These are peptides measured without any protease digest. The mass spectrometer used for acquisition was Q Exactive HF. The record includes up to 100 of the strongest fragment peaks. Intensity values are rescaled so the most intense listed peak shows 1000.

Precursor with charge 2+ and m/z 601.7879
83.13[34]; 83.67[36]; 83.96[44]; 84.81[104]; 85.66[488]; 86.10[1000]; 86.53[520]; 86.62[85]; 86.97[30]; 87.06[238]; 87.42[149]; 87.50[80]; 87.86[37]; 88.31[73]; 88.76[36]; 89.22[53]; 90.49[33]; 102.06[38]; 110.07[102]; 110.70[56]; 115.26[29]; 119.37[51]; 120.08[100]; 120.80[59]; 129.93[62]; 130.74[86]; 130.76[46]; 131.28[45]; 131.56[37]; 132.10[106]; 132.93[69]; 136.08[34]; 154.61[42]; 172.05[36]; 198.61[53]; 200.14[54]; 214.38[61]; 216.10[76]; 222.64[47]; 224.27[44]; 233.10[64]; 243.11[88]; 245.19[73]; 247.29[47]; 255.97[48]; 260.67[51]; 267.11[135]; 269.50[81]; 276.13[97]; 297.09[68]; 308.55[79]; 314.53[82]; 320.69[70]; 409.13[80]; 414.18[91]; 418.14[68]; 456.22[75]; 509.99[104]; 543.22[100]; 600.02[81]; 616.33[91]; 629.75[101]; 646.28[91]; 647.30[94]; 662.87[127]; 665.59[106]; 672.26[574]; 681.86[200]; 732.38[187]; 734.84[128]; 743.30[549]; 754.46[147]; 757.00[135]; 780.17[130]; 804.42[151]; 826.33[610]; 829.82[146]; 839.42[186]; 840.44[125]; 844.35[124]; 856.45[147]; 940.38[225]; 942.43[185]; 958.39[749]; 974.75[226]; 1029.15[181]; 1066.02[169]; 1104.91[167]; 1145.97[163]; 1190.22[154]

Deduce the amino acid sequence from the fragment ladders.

The neutral mass calculated from the precursor m/z 601.7879 and charge 2+ is 1201.561 Da.

In the b series, reading runs from the N-terminus and begins at a proton (1.007):
b2 267.11: +266.10 = a gap consistent with E + H
b3 414.18: +147.07 = F
b4 543.22: +129.04 = E
b5 672.26: +129.04 = E
b6 743.30: +71.04 = A
b7 844.35: +101.05 = T
b8 958.39: +114.04 = N
Remainder from the last b ion to MH+ minus water: 226.17 = possibly L/I + L/I

Reading, N- to C-terminus: [266.10 Da]FEEATN[226.17 Da] (unresolved stretches are given as masses).

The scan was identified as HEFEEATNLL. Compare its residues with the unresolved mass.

266.10 Da is HE, whose residues add up to 266.102.
226.17 Da is LL, whose residues add up to 226.168.
Calculated mass 1201.562 Da; observed 1201.561 Da.

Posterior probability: 99%
Matched peaks:
imm(L/I): 86.10
b8: 958.39
b7-H2O: 826.33
b5: 672.26
b6: 743.30
imm(N): 87.06
b8-H2O: 940.38
b2: 267.11
b7: 844.35
y1: 132.10
imm(H): 110.07
b4: 543.22
imm(F): 120.08
b3: 414.18
y2: 245.19
imm(E): 102.06